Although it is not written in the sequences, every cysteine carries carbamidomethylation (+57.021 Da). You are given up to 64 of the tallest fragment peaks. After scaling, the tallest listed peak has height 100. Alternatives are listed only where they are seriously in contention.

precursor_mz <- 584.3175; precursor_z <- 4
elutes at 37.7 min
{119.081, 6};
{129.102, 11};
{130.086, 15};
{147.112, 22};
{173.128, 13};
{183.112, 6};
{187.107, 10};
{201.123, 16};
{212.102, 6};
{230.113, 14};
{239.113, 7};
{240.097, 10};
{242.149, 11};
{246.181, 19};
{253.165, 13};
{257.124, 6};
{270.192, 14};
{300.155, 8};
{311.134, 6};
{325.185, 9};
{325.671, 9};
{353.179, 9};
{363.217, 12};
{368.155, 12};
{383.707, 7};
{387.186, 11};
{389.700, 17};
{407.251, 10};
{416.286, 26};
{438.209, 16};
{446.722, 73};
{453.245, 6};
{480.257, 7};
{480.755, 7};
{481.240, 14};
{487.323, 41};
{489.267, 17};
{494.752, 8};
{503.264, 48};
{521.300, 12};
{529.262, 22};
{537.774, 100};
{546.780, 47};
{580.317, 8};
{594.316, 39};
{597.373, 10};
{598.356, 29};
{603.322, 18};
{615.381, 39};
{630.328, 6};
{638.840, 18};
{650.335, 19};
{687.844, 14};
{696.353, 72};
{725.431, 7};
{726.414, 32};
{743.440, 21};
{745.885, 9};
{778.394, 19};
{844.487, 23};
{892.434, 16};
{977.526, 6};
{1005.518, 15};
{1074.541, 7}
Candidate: IRHNEQNLSLADVTQQAGLVK
Chance of being right: 99%
Alternatives: none
PTMs: none | Monoisotopic mass: 2333.2452 Da | Precursor mass error: -1.8 ppm | Bonds covered: 17 of 20 | Protein match: Receptor-type tyrosine-protein phosphatase-like N (PTPRN, Q16849) | Protein positions: 518-538 | Neutral mass: 2333.241 Da | Stretches of unproven order: I1-R2, N4-E5, G18-L19
Peak annotations:
129.102 y1-H2O
130.086 y1-NH3
147.112 y1
173.128 internal LS-CO
183.112 internal LS-H2O
201.123 internal LS
212.102 internal TQ-H2O
230.113 internal TQ
242.149 internal AGL
246.181 y2
253.165 b2-NH3
257.124 internal QQ
270.192 b2
300.155 internal LAD
325.671 b5²⁺
387.186 internal SLAD
389.700 b6²⁺
407.251 b3
416.286 y4
438.209 b7-NH3²⁺
446.722 b7²⁺
487.323 y5
494.752 b8-NH3²⁺
503.264 b8²⁺
537.774 b9-H2O²⁺
546.780 b9²⁺
594.316 b10-H2O²⁺
598.356 y6-NH3
603.322 b10²⁺
615.381 y6
630.328 b11-NH3²⁺
638.840 b11²⁺
650.335 b5
687.844 b12-NH3²⁺
696.353 b12²⁺
726.414 y7-NH3
743.440 y7
745.885 b13²⁺
778.394 b6
844.487 y8
892.434 b7
977.526 a8
1005.518 b8
1074.541 b9-H2O

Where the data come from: The sample comes from Homo sapiens. Cleavage enzyme: trypsin. Acquired with HCD fragmentation.